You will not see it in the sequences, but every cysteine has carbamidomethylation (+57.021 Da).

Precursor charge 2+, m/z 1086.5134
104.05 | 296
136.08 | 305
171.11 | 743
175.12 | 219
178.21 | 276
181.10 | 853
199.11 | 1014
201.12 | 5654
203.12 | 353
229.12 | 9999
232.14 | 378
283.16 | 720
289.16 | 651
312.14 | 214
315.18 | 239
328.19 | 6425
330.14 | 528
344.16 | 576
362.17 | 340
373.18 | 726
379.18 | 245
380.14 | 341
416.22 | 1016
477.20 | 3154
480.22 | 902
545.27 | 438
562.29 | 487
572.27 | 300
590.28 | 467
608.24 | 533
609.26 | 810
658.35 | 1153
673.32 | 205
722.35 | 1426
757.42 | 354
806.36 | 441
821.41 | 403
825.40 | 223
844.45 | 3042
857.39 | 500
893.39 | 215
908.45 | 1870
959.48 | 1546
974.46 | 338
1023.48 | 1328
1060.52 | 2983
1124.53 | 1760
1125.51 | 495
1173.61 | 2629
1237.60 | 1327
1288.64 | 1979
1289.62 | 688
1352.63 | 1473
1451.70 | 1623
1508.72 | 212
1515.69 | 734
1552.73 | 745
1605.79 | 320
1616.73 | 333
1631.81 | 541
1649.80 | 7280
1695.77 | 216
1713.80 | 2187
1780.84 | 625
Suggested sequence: DIVMPTYDLTDSVLETM[Oxidation]GR
Certainty: almost certain, 99%
Modified residues: oxidation on M17
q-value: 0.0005
What each peak is: 175.12 -> y1, 232.14 -> y2, 379.18 -> y3, 480.22 -> y4, 609.26 -> y5, 722.35 -> y6, 821.41 -> y7, 908.45 -> y8, 1023.48 -> y9, 1124.53 -> y10, 1237.60 -> y11, 1352.63 -> y12, 1515.69 -> y13, 1616.73 -> y14, 1713.80 -> y15, 857.39 -> y15++, 229.12 -> b2, 328.19 -> b3, 315.18 -> y3-CH4SO, 416.22 -> y4-CH4SO, 545.27 -> y5-CH4SO, 658.35 -> y6-CH4SO, 757.42 -> y7-CH4SO, 844.45 -> y8-CH4SO, 959.48 -> y9-CH4SO, 1060.52 -> y10-CH4SO, 1173.61 -> y11-CH4SO, 1288.64 -> y12-CH4SO, 1451.70 -> y13-CH4SO, 1552.73 -> y14-CH4SO, 1649.80 -> y15-CH4SO, 1695.77 -> y15-H2O, 825.40 -> y15-CH4SO++, 1780.84 -> y16-CH4SO, 201.12 -> a2, 171.11 -> internal PT-CO, 181.10 -> internal PT-H2O, 199.11 -> internal PT, 312.14 -> internal MPT-H2O, 330.14 -> internal MPT, 344.16 -> internal PTY-H2O, 362.17 -> internal PTY, 380.14 -> internal TYD, 477.20 -> internal PTYD, 590.28 -> internal PTYDL, 104.05 -> M immonium, 136.08 -> Y immonium

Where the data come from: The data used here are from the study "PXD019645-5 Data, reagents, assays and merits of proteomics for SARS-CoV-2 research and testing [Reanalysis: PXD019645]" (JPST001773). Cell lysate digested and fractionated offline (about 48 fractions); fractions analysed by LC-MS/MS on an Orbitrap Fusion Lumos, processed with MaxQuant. Peptides were produced with trypsin as the protease. Acquisition was done on Orbitrap Fusion Lumos.